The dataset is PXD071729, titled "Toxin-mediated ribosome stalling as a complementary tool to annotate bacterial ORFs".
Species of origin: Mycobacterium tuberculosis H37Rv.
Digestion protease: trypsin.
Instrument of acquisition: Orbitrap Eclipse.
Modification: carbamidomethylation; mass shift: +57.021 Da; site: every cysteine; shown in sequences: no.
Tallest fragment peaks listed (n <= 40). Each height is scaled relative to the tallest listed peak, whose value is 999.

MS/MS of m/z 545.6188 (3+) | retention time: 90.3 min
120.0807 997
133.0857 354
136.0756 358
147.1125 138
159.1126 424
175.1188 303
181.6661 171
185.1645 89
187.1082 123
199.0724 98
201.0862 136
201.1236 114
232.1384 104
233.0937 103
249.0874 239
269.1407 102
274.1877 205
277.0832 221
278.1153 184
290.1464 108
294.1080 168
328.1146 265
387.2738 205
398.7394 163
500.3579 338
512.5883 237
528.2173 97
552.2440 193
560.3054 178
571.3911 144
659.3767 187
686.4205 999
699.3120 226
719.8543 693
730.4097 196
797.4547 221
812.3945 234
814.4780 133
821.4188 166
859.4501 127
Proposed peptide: SVLFNSGAEAVENAVK
Chance of being right: 90%
Mods: none | Molecular formula: C71H115N19O25 | Theoretical neutral mass: 1633.8312 Da | Precursor mass error: +2.1 ppm | Species: Mycobacterium tuberculosis | Order not fixed by the main ion series: S1-V2, L3-A8, E12-N13, A14-V15
Assigned peaks: immonium F = 120.0807 | y3^2 = 159.1126 | y7 = 730.4097 | y6 = 659.3767 | y5 = 560.3054 | y1 = 147.1125 | y8 = 859.4501 | b2 = 187.1082